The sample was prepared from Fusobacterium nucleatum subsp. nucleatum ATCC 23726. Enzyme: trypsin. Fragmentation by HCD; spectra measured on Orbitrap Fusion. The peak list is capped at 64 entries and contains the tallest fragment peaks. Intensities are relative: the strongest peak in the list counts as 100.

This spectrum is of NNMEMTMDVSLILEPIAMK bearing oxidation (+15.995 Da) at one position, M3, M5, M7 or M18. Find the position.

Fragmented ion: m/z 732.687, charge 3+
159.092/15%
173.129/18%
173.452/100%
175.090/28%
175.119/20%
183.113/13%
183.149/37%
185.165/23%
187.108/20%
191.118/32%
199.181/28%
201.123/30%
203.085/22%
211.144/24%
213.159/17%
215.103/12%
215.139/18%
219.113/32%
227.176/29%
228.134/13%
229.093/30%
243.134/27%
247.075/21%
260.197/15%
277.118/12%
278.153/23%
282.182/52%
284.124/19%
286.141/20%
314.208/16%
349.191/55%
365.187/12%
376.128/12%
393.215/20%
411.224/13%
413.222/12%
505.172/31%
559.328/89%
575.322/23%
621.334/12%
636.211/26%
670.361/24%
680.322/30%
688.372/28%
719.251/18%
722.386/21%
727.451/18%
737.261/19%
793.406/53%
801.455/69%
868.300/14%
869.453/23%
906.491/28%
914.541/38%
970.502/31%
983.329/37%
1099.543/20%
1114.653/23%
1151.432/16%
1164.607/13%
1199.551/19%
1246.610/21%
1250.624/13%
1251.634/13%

What is seen for b3 at 376.128 and b4 at 505.172 fits M3 and does not fit M5. M3, not M7, is consistent with b4 at 505.172, b5 at 636.211 and b6 at 737.261. Supporting ion data: y3 at 349.191, y5 at 559.328 and y7 at 801.455. Fit: M3, not M18. The site is M3, and the peptide is written NNM(+15.99)EMTMDVSLILEPIAMK.

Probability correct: 99%
What each peak is: 278.15 [y2]; 349.19 [y3]; 559.33 [y5]; 688.37 [y6]; 801.46 [y7]; 914.54 [y8]; 1114.65 [y10]; 229.09 [b2]; 376.13 [b3]; 505.17 [b4]; 636.21 [b5]; 737.26 [b6]; 868.30 [b7]; 983.33 [b8]; 670.36 [y6-H2O]; 719.25 [b6-H2O]; 282.18 [int PIA]; 314.21 [int SLI]; 411.22 [int EPIA]; 413.22 [int PIAM]